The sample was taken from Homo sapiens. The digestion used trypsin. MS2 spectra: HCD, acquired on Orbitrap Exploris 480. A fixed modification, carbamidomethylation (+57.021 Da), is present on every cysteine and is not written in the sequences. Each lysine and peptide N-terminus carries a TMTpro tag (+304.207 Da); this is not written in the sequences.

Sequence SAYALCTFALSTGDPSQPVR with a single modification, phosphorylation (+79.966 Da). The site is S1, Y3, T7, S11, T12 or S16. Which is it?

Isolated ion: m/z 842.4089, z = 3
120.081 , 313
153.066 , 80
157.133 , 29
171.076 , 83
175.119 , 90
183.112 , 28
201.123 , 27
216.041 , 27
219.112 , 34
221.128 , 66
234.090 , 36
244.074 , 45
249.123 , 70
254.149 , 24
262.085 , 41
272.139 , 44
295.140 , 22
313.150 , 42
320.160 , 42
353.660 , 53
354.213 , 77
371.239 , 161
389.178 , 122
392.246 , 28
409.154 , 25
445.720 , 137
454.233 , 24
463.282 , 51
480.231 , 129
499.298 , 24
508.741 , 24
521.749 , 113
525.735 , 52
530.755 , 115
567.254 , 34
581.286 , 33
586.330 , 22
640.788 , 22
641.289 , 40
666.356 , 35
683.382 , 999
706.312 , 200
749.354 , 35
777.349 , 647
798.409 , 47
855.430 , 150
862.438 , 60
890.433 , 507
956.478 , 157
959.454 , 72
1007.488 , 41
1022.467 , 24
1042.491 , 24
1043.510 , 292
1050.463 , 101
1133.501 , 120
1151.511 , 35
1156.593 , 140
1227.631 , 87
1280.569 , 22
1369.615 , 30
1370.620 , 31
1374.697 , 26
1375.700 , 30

Evidence: b1 at 392.246 and b2 at 463.282. Fits Y3. Does not fit S1. Putting the modification on Y3 matches b3 at 706.312, b4 at 777.349 and b5 at 890.433; putting it on T7 does not. The assignment to Y3 agrees with b4 at 777.349, b5 at 890.433 and y10 at 1043.510, while the assignment to S11 does not. So it is Y3: SAY(+79.97)ALCTFALSTGDPSQPVR.

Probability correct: 99%
Fragment assignments:
  120.081 imm(F)
  175.119 y1
  183.112 internal LS-H2O
  201.123 internal LS
  216.041 imm(Y(ph))
  219.112 internal FA
  221.128 internal TF-CO
  234.090 internal CT-CO
  244.074 internal CT-H2O
  249.123 internal TF
  262.085 internal CT
  295.140 internal PSQ-H2O
  313.150 internal PSQ
  320.160 internal TFA
  354.213 y3-NH3
  371.239 y3
  392.246 b1
  409.154 internal CTF
  463.282 b2
  499.298 y4
  586.330 y5
  666.356 y6-NH3
  683.382 y6
  706.312 b3
  749.354 a4
  777.349 b4
  798.409 y7
  855.430 y8
  862.438 a5
  890.433 b5
  956.478 y9
  1022.467 a6
  1043.510 y10
  1050.463 b6
  1133.501 b7-H2O
  1151.511 b7
  1156.593 y11
  1227.631 y12
  1280.569 b8-H2O
  1369.615 b9
  1370.620 b9 M+1
  1374.697 y13
  1375.700 y13 M+1